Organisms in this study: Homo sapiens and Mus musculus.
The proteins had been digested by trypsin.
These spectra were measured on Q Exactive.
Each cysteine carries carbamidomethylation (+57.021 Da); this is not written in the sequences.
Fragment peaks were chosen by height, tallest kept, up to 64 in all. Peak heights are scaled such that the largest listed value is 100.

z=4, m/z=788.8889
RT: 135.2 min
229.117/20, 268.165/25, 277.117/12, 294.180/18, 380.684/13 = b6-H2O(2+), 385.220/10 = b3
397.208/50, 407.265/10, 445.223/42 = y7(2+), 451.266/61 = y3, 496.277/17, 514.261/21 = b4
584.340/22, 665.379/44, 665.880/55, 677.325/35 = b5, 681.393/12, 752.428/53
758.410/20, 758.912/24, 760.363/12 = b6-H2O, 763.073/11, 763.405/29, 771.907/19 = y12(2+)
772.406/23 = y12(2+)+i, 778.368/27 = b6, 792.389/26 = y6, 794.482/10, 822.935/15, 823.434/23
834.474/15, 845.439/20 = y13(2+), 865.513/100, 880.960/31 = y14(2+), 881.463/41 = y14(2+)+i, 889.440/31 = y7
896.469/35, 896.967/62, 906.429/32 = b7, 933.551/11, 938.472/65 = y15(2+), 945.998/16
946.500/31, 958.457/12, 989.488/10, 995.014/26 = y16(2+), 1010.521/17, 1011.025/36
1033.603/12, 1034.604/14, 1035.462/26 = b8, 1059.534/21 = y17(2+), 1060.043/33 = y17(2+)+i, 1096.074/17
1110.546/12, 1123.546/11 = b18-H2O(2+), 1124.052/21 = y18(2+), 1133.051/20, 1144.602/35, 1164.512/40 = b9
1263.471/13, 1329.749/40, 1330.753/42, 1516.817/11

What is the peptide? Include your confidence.
RLDEYTQEEIDAFPRLWTPPEDYRL
Estimated confidence: firm

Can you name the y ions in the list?
y3, y6, y7, y12, y13, y14, y15, y16, y17 and y18.